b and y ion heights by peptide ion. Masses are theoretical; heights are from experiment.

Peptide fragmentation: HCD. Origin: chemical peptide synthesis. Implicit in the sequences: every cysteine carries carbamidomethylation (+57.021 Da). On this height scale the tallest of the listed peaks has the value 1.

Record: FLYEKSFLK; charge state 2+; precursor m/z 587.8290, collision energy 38
147.113/0.80 (y1)
260.197/0.44 (y2)
261.160/0.90 (b2)
311.700/0.01 (y5++)
376.221/0.01 (y6++)
407.265/0.46 (y3)
424.223/0.11 (b3)
457.753/0.33 (y7++)
494.297/1.00 (y4)
514.295/0.12 (y8++)
553.266/0.04 (b4)
622.392/0.72 (y5)
681.361/0.03 (b5)
751.435/0.58 (y6)
768.393/0.36 (b6)
914.498/1.00 (y7)
1027.582/0.17 (y8)

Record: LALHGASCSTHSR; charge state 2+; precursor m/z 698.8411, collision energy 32
185.128/0.10 (b2)
435.271/0.11 (b4)
550.239/0.85 (y10++)
606.781/0.31 (y11++)
642.299/0.12 (y12++)
834.352/0.18 (y7)
905.389/0.09 (y8)
962.411/1.00 (y9)
1099.470/0.24 (y10)

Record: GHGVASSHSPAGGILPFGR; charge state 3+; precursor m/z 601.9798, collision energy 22
195.088/0.28 (b2)
252.109/0.04 (b3)
351.178/0.03 (b4)
367.172/0.14 (b8++)
410.688/0.56 (b9++)
459.215/0.02 (b10++)
476.262/0.27 (y4)
492.785/0.69 (y10++)
494.733/0.23 (b11++)
523.244/0.07 (b12++)
536.301/0.15 (y11++)
551.755/0.15 (b13++)
589.346/0.14 (y5)
608.297/0.23 (b14++)
664.839/0.26 (b15++)
691.862/0.08 (y14++)
727.381/0.21 (y15++)
733.338/0.03 (b8)
759.451/0.04 (y7)
776.915/0.09 (y16++)
805.426/1.00 (y17++)
816.473/0.21 (y8)
820.370/0.24 (b9)
887.510/0.08 (y9)
984.562/0.39 (y10)
1071.595/0.07 (y11)

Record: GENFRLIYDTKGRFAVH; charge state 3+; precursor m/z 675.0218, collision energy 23
156.077/1.00 (y1)
255.145/0.06 (y2)
343.690/0.02 (y6++)
407.738/0.50 (y7++)
458.262/0.25 (y8++)
473.251/0.01 (y4)
669.346/0.96 (b11++)
686.373/0.13 (y6)
775.907/0.02 (b13++)
814.468/0.03 (y7)
830.452/0.01 (b7)
849.442/0.07 (b14++)
884.960/0.13 (b15++)
934.494/0.95 (b16++)
1108.542/0.09 (b9)
1209.590/0.14 (b10)

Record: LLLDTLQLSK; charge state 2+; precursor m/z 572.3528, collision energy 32
147.113/0.03 (y1)
227.175/0.61 (b2)
234.145/0.07 (y2)
340.259/0.02 (b3)
347.229/0.11 (y3)
455.286/0.02 (b4)
475.287/0.10 (y4)
515.811/0.01 (y9++)
556.334/0.02 (b5)
588.372/0.08 (y5)
669.418/0.01 (b6)
689.419/0.23 (y6)
797.477/0.01 (b7)
804.446/0.49 (y7)
910.561/0.01 (b8)
917.530/1.00 (y8)
1030.614/0.13 (y9)

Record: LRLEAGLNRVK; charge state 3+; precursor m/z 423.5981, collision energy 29
147.113/0.15 (y1)
246.181/0.03 (y2)
256.663/0.08 (b4++)
258.666/0.04 (y4++)
270.192/0.08 (b2)
292.182/0.02 (b5++)
315.208/0.13 (y5++)
320.692/0.03 (b6++)
343.719/0.19 (y6++)
379.238/0.17 (y7++)
383.277/0.04 (b3)
402.282/0.10 (y3)
500.301/0.09 (y9++)
512.307/0.93 (b9++)
512.319/0.93 (b4)
516.325/0.88 (y4)
561.841/0.20 (b10++)
578.352/0.06 (y10++)
583.356/0.19 (b5)
629.409/0.19 (y5)
640.378/1.00 (b6)
686.431/0.27 (y6)
753.462/0.08 (b7)
757.468/0.08 (y7)